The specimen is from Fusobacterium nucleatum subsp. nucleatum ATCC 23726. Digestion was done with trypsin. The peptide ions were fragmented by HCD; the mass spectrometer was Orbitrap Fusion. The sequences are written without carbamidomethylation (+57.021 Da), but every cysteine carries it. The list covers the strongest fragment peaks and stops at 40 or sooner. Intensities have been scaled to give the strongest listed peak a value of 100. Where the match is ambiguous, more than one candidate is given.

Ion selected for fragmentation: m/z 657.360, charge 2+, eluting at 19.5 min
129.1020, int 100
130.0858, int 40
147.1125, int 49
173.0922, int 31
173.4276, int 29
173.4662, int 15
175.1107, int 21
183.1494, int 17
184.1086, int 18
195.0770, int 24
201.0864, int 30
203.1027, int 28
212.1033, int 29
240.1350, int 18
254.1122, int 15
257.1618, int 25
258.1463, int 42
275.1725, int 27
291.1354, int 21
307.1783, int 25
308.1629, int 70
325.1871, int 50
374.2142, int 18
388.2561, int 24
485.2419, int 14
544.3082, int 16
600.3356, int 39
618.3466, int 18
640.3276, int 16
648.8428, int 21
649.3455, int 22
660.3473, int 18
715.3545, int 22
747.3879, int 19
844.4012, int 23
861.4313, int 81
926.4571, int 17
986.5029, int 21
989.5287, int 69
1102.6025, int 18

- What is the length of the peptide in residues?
  11 residues in total.

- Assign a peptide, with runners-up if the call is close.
  NPLKNETELQK (0.99)

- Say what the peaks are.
  y1-H2O at 129.10, y7 at 861.43, b3-NH3 at 308.16, y8 at 989.53, b3 at 325.19, y1 at 147.11, y2-NH3 at 258.15, y1-NH3 at 130.09, y10++ at 600.34, b2 at 212.10, y2 at 275.17, y2-H2O at 257.16, b3-H2O at 307.18, b2-NH3 at 195.08, y3 at 388.26, y7-NH3 at 844.40, parent-NH3++ isotope at 649.35, parent-NH3++ at 648.84, y6 at 747.39, y9 at 1102.60, y5 at 618.35, a2 at 184.11, b8 at 926.46